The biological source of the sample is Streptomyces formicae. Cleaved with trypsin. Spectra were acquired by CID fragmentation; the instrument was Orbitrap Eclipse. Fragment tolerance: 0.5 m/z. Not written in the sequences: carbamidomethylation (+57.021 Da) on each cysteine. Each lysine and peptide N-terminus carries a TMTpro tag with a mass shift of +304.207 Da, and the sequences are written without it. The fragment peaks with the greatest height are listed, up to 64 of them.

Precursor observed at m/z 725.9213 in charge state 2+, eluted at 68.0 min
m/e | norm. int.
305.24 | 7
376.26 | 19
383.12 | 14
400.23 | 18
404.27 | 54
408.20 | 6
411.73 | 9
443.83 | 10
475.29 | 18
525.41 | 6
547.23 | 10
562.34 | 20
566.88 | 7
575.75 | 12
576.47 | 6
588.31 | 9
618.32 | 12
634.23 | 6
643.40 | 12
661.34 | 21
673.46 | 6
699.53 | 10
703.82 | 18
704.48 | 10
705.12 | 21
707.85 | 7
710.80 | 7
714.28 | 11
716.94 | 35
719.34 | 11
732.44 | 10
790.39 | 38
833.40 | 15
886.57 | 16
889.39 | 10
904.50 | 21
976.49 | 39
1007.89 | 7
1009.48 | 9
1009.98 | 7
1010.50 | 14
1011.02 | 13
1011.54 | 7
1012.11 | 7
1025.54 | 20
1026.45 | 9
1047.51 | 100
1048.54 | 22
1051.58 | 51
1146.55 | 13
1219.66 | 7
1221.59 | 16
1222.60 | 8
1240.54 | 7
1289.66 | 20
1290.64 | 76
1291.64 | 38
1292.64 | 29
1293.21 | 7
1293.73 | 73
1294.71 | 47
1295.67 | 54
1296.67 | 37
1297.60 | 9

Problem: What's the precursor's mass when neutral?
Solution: The expression (m/z − 1.00728) × 2 evaluates to 1449.828 Da.

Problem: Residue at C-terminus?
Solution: R = arginine.

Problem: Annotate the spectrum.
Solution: 400.23 = y4+, 547.23 = y5+ +F, 618.32 = y6+ +A, 719.34 = y7+ +T, 790.39 = y8+ +A, 889.39 = y9+ +V, 976.49 = y10+ +S, 1047.51 = y11+ +A, 404.27 = b1+ +V, 475.29 = b2+ +A, 562.34 = b3+ +S, 661.34 = b4+ +V, 732.44 = b5+ +A, 833.40 = b6+ +T, 904.50 = b7+ +A, 1051.58 = b8+ +F, 1219.66 = b10+ +PA, 383.12 = y4-NH3+, 643.40 = b4-H2O+, 886.57 = b7-H2O+, 376.26 = a1+, 704.48 = a5+, 716.94 = p-H2O++, 1048.54 = y11+ isotope

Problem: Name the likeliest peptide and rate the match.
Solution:
1. VASVATAFPAGR	almost certain

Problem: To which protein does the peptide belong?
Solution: Deoxyribose-phosphate aldolase (deoC, A0ABY3WED6), residues 119 to 130; number of other genes with the same peptide: 1.